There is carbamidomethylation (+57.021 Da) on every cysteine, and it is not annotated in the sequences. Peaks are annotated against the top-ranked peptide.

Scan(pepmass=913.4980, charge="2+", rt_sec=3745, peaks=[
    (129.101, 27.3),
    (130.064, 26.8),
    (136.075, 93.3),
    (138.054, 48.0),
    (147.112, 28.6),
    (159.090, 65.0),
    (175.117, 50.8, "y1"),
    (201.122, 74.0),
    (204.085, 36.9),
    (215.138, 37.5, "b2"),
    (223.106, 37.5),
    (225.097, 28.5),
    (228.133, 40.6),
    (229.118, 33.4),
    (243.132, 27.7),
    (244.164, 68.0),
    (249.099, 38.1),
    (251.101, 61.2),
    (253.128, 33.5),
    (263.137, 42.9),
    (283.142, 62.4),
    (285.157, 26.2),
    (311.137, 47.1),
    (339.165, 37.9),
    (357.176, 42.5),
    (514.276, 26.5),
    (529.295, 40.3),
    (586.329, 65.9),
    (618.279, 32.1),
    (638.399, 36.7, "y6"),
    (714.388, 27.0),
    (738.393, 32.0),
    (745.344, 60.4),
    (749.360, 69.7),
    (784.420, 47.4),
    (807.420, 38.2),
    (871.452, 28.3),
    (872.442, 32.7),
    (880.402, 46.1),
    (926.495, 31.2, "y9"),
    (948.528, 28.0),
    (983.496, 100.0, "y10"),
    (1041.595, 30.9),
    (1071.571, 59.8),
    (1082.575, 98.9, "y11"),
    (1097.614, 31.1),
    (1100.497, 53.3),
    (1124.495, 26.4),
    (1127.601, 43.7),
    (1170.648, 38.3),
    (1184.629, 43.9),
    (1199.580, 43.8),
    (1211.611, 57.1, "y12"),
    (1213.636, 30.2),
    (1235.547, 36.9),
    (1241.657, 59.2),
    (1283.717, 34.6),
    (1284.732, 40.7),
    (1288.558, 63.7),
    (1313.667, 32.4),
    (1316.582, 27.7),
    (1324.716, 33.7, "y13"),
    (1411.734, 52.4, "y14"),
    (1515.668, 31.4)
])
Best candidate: LTSLSLEVGCGAPAPVVR (99%)
Modified residues: only the fixed ones
Molecular formula: C79H136N22O25S
Monoisotopic mass: 1824.9768 Da
Share of listed intensity explained: 18%
Bonds covered: 9 of 17
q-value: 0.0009
Species: Homo sapiens
Termini: one end was not made by the enzyme

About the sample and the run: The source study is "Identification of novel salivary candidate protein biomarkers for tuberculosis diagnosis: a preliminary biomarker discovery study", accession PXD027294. The biological material was derived from Homo sapiens. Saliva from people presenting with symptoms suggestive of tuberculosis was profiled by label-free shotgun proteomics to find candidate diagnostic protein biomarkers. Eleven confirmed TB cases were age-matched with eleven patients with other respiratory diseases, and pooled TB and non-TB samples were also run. Experimental condition: material: saliva. For digestion, trypsin was used. Fragment spectra were generated by HCD and measured on Q Exactive.